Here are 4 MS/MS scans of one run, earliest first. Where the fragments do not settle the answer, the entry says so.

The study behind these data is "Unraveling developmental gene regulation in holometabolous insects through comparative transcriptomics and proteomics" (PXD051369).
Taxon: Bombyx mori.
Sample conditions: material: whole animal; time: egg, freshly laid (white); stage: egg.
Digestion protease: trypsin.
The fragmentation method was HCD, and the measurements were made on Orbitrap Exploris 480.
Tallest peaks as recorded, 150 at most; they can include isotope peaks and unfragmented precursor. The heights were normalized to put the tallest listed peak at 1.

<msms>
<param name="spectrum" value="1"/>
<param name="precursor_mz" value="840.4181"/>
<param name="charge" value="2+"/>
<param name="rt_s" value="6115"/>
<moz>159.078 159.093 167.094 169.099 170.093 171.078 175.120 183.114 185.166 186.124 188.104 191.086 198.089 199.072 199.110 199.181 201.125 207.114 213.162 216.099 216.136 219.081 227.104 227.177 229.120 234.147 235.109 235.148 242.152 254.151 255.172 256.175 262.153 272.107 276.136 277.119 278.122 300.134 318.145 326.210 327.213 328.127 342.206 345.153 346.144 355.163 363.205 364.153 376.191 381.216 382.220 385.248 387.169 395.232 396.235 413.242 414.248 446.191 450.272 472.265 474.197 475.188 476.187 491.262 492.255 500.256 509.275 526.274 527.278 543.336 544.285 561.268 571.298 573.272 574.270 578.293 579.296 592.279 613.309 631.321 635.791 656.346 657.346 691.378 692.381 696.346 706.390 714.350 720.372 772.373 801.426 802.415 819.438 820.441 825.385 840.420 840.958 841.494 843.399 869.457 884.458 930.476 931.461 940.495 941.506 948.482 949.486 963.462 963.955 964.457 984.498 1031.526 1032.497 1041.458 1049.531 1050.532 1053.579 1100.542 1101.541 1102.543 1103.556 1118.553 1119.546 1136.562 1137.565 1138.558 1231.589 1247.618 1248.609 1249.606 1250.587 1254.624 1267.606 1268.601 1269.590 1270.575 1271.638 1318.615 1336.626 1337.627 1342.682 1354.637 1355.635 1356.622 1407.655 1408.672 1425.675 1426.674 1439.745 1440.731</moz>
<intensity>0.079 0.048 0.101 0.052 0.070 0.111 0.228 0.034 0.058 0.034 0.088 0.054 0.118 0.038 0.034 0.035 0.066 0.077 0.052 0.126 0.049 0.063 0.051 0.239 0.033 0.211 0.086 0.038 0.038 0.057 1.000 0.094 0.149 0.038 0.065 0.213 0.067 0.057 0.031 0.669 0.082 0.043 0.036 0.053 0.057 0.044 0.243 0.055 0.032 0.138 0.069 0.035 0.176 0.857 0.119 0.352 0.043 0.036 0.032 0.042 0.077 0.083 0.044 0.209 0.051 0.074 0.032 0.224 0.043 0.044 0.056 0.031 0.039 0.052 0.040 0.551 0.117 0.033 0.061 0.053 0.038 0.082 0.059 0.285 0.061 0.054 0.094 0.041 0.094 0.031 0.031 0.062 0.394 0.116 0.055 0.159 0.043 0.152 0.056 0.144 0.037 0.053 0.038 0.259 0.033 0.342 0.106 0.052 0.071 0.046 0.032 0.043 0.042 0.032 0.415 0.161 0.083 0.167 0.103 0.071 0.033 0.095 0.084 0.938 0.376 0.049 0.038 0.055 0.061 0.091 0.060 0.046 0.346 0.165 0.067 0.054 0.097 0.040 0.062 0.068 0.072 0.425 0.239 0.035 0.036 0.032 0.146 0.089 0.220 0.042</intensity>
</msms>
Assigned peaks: 175.120 = y1+, 262.153 = y2+, 363.205 = y3+, 491.262 = y4+, 578.293 = y5+, 691.378 = y6+, 819.438 = y7+, 948.482 = y8+, 1049.531 = y9+, 1136.562 = y10+, 1267.606 = y11+, 1354.637 = y12+, 1425.675 = y13+, 255.172 = b2+, 326.210 = b3+, 413.242 = b4+, 544.285 = b5+, 631.321 = b6+, 561.268 = y5-NH3+, 801.426 = y7-H2O+, 802.415 = y7-NH3+, 930.476 = y8-H2O+, 931.461 = y8-NH3+, 1031.526 = y9-H2O+, 1032.497 = y9-NH3+, 1118.553 = y10-H2O+, 1250.587 = y11-NH3+, 1336.626 = y12-H2O+, 1407.655 = y13-H2O+, 395.232 = b4-H2O+, 526.274 = b5-H2O+, 613.309 = b6-H2O+, 714.350 = b7-H2O+, 843.399 = b8-H2O+, 227.177 = a2+, 385.248 = a4+, 840.420 = precursor++, 159.078 = int(AS), 183.114 = int(LS-H2O), 188.104 = int(SQ-CO), 191.086 = int(SM-CO), 198.089 = int(SQ-H2O), 201.125 = int(LS), 216.099 = int(SQ), 219.081 = int(SM), 242.152 = int(QL), 446.191 = int(STEQ), 256.175 = b2+ iso1, 327.213 = b3+ iso1, 396.235 = b4-H2O+ iso1, 414.248 = b4+ iso1, 527.278 = b5-H2O+ iso1, 579.296 = y5+ iso1, 692.381 = y6+ iso1, 820.441 = y7+ iso1, 949.486 = y8+ iso1, 1050.532 = y9+ iso1, 1119.546 = y10-H2O+ iso1, 1137.565 = y10+ iso1, 1268.601 = y11+ iso1, 1337.627 = y12-H2O+ iso1, 1355.635 = y12+ iso1, 1426.674 = y13+ iso1
Match: [+27.9949]-LIASMSTEQLSQTSR, probability 90%
Modifications: formylation on the N-terminus | Precursor error: +1.2 ppm | Measured neutral mass: 1678.822 Da

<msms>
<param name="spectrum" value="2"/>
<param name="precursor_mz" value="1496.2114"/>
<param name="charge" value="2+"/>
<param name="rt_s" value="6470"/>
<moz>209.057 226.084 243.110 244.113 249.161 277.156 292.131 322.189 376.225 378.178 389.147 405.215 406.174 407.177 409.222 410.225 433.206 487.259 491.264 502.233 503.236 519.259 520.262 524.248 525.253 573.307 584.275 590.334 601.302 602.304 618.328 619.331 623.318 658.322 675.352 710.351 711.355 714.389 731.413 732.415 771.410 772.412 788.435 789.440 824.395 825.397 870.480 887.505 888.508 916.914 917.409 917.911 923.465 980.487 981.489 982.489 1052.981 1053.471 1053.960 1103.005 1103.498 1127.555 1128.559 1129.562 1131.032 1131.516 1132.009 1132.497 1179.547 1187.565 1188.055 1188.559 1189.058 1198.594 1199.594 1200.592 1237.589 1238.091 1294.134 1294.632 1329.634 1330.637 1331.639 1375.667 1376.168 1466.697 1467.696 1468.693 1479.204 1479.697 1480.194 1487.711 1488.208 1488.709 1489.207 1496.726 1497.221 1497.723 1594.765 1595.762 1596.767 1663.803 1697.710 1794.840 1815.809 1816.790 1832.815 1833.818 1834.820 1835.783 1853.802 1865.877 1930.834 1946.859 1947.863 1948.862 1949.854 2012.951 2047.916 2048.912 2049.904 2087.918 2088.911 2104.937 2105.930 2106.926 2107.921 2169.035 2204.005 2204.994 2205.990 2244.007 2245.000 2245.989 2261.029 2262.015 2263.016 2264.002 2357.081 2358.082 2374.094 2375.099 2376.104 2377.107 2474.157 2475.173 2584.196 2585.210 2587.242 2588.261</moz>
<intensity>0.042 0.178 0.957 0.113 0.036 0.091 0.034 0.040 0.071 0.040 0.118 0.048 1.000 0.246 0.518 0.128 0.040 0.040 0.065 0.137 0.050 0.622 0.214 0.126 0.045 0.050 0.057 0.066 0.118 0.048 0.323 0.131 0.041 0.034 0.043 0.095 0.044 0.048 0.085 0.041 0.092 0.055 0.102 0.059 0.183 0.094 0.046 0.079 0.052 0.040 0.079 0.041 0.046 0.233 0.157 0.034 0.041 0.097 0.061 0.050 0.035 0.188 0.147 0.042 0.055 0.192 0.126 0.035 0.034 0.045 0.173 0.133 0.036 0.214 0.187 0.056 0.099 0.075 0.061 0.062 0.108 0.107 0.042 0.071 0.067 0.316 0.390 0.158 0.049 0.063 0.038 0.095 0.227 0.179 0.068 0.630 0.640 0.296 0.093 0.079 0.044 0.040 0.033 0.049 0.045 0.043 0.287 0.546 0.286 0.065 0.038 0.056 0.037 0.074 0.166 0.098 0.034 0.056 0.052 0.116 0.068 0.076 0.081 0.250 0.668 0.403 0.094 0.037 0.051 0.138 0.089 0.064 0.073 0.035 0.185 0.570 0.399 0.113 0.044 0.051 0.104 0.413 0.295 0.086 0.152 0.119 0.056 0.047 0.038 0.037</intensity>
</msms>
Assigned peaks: 322.189 = y2+, 409.222 = y3+, 524.248 = y4+, 623.318 = y5+, 710.351 = y6+, 824.395 = y7+, 923.465 = y8+, 980.487 = y9+, 1127.555 = y10+, 1198.594 = y11+, 1329.634 = y12+, 1466.697 = y13+, 1832.815 = y17+, 916.914 = y17++, 1946.859 = y18+, 2047.916 = y19+, 2104.937 = y20+, 2204.005 = y21+, 2261.029 = y22+, 2374.094 = y23+, 1187.565 = y23++, 243.110 = b2+, 406.174 = b3+, 519.259 = b4+, 618.328 = b5+, 731.413 = b6+, 788.435 = b7+, 887.505 = b8+, 2087.918 = y20-NH3+, 2244.007 = y22-NH3+, 2357.081 = y23-NH3+, 226.084 = b2-NH3+, 389.147 = b3-NH3+, 502.233 = b4-NH3+, 601.302 = b5-NH3+, 714.389 = b6-NH3+, 771.410 = b7-NH3+, 870.480 = b8-NH3+, 378.178 = a3+, 491.264 = a4+, 590.334 = a5+, 1487.711 = precursor-NH3++, 249.161 = int(YL-CO), 277.156 = int(YL), 292.131 = int(QY), 376.225 = int(YLV), 405.215 = int(QYL), 407.177 = int(MAFG), 244.113 = b2+ iso1, 410.225 = y3+ iso1, 503.236 = b4-NH3+ iso1, 520.262 = b4+ iso1, 525.253 = y4+ iso1, 602.304 = b5-NH3+ iso1, 619.331 = b5+ iso1, 711.355 = y6+ iso1, 732.415 = b6+ iso1, 772.412 = b7-NH3+ iso1, 789.440 = b7+ iso1, 825.397 = y7+ iso1, 888.508 = b8+ iso1, 917.409 = y17++ iso1, 917.911 = y17++ iso2, 981.489 = y9+ iso1, 982.489 = y9+ iso2, 1128.559 = y10+ iso1, 1129.562 = y10+ iso2, 1199.594 = y11+ iso1, 1200.592 = y11+ iso2, 1330.637 = y12+ iso1, 1331.639 = y12+ iso2, 1467.696 = y13+ iso1, 1468.693 = y13+ iso2, 1488.208 = precursor-NH3++ iso1, 1488.709 = precursor-NH3++ iso2, 1489.207 = precursor-NH3++ iso3, 1833.818 = y17+ iso1, 1834.820 = y17+ iso2, 1947.863 = y18+ iso1, 1948.862 = y18+ iso2, 1949.854 = y18+ iso3, 2048.912 = y19+ iso1, 2049.904 = y19+ iso2, 2088.911 = y20-NH3+ iso1, 2245.000 = y22-NH3+ iso1, 2245.989 = y22-NH3+ iso2, 2358.082 = y23-NH3+ iso1
Match: NQYLVLGVGTNPN[-17.0265]GDHMAFGVNSVDSFR, probability 70%
Measured neutral mass: 2990.408 Da

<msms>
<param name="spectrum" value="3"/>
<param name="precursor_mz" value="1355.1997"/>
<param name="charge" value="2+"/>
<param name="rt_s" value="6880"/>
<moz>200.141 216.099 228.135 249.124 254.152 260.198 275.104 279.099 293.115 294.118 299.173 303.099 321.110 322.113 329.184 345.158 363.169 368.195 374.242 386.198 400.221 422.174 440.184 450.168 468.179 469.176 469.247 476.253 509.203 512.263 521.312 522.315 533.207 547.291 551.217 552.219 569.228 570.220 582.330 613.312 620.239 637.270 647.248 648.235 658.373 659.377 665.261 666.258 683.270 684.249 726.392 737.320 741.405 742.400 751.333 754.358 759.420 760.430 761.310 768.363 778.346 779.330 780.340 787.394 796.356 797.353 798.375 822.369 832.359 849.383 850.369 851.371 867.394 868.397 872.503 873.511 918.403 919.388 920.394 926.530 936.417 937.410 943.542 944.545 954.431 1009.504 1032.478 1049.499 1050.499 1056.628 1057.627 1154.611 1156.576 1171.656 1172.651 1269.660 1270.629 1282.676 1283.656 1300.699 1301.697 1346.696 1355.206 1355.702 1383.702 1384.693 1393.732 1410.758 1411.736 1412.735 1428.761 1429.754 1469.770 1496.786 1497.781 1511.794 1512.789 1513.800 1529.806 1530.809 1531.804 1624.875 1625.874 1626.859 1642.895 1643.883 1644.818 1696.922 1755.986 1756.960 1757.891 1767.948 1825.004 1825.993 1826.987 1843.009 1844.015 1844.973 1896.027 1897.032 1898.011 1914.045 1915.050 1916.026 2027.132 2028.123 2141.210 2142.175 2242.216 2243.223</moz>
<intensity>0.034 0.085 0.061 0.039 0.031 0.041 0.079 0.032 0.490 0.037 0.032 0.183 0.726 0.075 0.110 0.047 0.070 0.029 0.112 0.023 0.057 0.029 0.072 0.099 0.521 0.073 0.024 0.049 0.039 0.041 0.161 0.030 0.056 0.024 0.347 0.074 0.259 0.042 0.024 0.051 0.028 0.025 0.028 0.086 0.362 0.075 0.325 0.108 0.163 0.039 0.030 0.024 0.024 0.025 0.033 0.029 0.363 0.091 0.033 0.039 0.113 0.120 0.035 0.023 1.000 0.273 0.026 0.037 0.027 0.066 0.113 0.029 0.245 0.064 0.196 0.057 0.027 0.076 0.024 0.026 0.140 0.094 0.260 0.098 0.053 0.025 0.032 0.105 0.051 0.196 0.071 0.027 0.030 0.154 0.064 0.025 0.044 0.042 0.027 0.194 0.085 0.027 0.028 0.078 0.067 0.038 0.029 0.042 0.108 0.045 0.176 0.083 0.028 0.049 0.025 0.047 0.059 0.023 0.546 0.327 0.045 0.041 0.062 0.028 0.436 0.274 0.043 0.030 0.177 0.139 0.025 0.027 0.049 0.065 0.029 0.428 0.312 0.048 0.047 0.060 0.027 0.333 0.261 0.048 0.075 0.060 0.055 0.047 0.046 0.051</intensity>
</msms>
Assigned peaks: 260.198 = y2+, 374.242 = y3+, 521.312 = y4+, 658.373 = y5+, 759.420 = y6+, 872.503 = y7+, 943.542 = y8+, 1056.628 = y9+, 1171.656 = y10+, 1300.699 = y11+, 1428.761 = y12+, 1529.806 = y13+, 1642.895 = y14+, 1755.986 = y15+, 1843.009 = y16+, 1914.045 = y17+, 2027.132 = y18+, 2242.216 = y20+, 321.110 = b2+, 468.179 = b3+, 569.228 = b4+, 683.270 = b5+, 796.356 = b6+, 867.394 = b7+, 954.431 = b8+, 741.405 = y6-H2O+, 742.400 = y6-NH3+, 1282.676 = y11-H2O+, 1410.758 = y12-H2O+, 1411.736 = y12-NH3+, 1511.794 = y13-H2O+, 1512.789 = y13-NH3+, 1624.875 = y14-H2O+, 1625.874 = y14-NH3+, 1825.004 = y16-H2O+, 1825.993 = y16-NH3+, 1896.027 = y17-H2O+, 1897.032 = y17-NH3+, 303.099 = b2-H2O+, 450.168 = b3-H2O+, 551.217 = b4-H2O+, 665.261 = b5-H2O+, 778.346 = b6-H2O+, 779.330 = b6-NH3+, 849.383 = b7-H2O+, 850.369 = b7-NH3+, 936.417 = b8-H2O+, 1049.499 = b9-H2O+, 293.115 = a2+, 440.184 = a3+, 768.363 = a6+, 1346.696 = precursor-NH3++, 1355.206 = precursor++, 200.141 = int(NL-CO), 216.099 = int(TN), 228.135 = int(NL), 249.124 = int(FT), 299.173 = int(NLA), 329.184 = int(TNL), 345.158 = int(FTN-H2O), 363.169 = int(FTN), 400.221 = int(TNLA), 476.253 = int(FTNL), 512.263 = int(HFNL), 294.118 = a2+ iso1, 322.113 = b2+ iso1, 522.315 = y4+ iso1, 552.219 = b4-H2O+ iso1, 659.377 = y5+ iso1, 760.430 = y6+ iso1, 780.340 = b6-NH3+ iso1, 797.353 = b6+ iso1, 851.371 = b7-NH3+ iso1, 868.397 = b7+ iso1, 873.511 = y7+ iso1, 944.545 = y8+ iso1, 1050.499 = b9-H2O+ iso1, 1057.627 = y9+ iso1, 1172.651 = y10+ iso1, 1301.697 = y11+ iso1, 1355.702 = precursor++ iso1, 1412.735 = y12-NH3+ iso1, 1429.754 = y12+ iso1, 1513.800 = y13-NH3+ iso1, 1530.809 = y13+ iso1, 1531.804 = y13+ iso2, 1826.987 = y16-NH3+ iso1, 1844.015 = y16+ iso1, 1915.050 = y17+ iso1, 2028.123 = y18+ iso1, 2243.223 = y20+ iso1
Match: [+42.0106]-DYFTNLASLLTQEDIALTHFNLK, probability 85%
Modifications: acetylation on the N-terminus | Precursor error: +5.6 ppm | Measured neutral mass: 2708.385 Da

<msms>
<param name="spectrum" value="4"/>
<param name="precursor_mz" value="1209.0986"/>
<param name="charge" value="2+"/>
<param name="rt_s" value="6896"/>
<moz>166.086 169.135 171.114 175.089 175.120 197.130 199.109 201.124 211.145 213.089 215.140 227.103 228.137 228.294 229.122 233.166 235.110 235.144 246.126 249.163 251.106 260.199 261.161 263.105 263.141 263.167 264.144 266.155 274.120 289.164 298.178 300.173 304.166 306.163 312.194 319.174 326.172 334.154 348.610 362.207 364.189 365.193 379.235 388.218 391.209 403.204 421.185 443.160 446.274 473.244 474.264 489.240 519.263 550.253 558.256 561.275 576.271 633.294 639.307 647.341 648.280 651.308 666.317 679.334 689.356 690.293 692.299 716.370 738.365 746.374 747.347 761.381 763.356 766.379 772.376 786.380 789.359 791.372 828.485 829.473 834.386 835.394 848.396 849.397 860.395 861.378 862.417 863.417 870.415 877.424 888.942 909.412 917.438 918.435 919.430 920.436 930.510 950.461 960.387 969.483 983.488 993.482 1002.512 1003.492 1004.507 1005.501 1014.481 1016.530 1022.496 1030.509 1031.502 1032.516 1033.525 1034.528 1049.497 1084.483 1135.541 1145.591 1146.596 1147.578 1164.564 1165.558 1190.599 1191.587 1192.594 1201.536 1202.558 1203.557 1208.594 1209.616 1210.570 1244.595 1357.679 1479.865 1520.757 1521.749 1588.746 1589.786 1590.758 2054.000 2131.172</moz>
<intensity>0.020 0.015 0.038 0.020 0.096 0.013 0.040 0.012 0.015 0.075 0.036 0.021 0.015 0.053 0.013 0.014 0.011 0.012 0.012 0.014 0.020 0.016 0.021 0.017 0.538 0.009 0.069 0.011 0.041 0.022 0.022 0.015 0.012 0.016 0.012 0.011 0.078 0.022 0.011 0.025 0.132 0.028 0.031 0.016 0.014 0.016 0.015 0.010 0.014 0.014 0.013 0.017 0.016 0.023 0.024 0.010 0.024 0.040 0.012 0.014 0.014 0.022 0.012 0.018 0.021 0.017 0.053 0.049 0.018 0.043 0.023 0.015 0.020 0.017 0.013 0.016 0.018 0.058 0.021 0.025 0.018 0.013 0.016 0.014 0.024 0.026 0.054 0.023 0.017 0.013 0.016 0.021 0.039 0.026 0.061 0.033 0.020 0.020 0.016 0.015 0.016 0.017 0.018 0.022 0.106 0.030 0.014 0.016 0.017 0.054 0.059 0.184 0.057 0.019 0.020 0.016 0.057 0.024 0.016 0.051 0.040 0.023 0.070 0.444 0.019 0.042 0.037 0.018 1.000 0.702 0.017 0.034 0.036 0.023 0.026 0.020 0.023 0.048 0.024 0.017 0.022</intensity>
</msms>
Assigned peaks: no ion series assigned
Match: not identified
Measured neutral mass: 2416.183 Da